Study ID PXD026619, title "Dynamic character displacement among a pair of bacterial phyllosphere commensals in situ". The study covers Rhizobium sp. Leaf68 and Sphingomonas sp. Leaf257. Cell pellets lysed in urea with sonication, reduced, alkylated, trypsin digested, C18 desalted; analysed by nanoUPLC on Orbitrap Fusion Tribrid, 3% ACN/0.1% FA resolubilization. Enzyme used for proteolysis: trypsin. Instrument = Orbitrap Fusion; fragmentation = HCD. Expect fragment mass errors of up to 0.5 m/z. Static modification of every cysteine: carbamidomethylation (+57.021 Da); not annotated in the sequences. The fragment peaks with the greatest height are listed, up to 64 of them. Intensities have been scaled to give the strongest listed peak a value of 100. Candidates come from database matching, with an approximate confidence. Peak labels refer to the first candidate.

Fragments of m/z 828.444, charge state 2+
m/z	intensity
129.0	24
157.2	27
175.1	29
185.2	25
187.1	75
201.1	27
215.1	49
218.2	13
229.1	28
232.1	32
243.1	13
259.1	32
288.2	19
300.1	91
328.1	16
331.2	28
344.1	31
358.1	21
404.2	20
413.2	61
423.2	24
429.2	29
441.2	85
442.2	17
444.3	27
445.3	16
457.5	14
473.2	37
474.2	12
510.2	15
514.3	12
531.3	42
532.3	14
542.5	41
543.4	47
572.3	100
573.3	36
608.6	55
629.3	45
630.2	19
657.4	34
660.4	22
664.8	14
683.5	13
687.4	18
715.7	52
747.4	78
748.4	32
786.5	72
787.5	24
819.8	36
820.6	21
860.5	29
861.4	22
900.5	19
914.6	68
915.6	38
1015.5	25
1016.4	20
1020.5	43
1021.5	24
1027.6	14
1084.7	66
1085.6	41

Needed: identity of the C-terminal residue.
R, that is, arginine.

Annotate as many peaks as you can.
175.1: y1
232.1: y2
300.1: a3
328.1: b3
331.2: y3
413.2: a4
423.2: b4-18
441.2: b4
442.2: b4 M+1
444.3: y4
514.3: y9^2+
543.4: y5
572.3: b5
573.3: b5 M+1
608.6: y11^2+
629.3: b6
630.2: b6 M+1
657.4: y6
715.7: y13^2+
786.5: y7
787.5: y7 M+1
819.8: precursor-18^2+
914.6: y8
915.6: y8 M+1
1027.6: y9
1084.7: y10
1085.6: y10 M+1

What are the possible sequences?
[Gln->pyro-Glu]-QDTLMGLKENVIVGR (confidence 99%)

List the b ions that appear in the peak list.
b3, b4, b5 and b6.